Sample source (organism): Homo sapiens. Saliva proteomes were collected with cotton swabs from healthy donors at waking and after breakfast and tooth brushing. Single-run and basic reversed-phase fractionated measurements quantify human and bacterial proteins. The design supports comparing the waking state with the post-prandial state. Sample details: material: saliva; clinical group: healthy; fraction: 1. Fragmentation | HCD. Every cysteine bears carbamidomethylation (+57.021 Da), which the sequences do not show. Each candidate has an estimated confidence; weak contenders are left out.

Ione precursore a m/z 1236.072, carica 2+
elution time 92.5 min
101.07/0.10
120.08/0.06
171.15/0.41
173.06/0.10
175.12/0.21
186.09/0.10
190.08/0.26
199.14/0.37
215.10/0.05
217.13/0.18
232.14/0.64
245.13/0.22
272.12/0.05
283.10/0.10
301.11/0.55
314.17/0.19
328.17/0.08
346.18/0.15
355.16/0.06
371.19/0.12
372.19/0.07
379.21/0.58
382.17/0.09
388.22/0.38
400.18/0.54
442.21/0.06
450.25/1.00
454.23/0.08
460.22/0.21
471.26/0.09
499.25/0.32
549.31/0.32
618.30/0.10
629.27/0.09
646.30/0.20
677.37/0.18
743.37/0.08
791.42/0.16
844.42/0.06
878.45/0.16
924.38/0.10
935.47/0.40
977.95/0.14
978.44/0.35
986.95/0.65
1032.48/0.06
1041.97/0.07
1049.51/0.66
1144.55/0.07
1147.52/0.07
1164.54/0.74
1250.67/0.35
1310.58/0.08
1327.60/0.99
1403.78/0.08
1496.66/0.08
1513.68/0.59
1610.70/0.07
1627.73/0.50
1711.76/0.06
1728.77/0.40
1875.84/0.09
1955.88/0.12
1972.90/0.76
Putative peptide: VVDGQPFTNWYDNGSNQVAFGR, confident
Mods: none | Molecular formula: C110H155N31O35 | Monoisotopic mass: 2470.1302 Da | Matched intensity: 89% | Cleavages seen: 20 of 21 | Observed mass: 2470.129 Da | Order taken from the database: none
Labelled peaks:
  175.12 y1
  232.14 y2
  379.21 y3
  450.25 y4
  549.31 y5
  677.37 y6
  791.42 y7
  878.45 y8
  935.47 y9
  1049.51 y10
  1164.54 y11
  1327.60 y12
  1513.68 y13
  1627.73 y14
  1728.77 y15
  1875.84 y16
  1972.90 y17
  986.95 y17^2
  199.14 b2
  314.17 b3
  371.19 b4
  499.25 b5
  743.37 b7
  844.42 b8
  1144.55 b10
  1032.48 y10-NH3
  1147.52 y11-NH3
  1310.58 y12-NH3
  1496.66 y13-NH3
  1610.70 y14-NH3
  1711.76 y15-NH3
  1955.88 y17-NH3
  977.95 y17-H2O^2
  978.44 y17-NH3^2
  1041.97 y18-H2O^2
  171.15 a2
  471.26 a5
  173.06 internal DG
  186.09 internal GQ
  215.10 internal VD
  217.13 internal PF-CO
  245.13 internal PF
  272.12 internal VDG
  301.11 internal DGQ
  328.17 internal PFT-H2O
  346.18 internal PFT
  400.18 internal VDGQ
  460.22 internal PFTN
  646.30 internal PFTNW
  101.07 imm Q
  120.08 imm F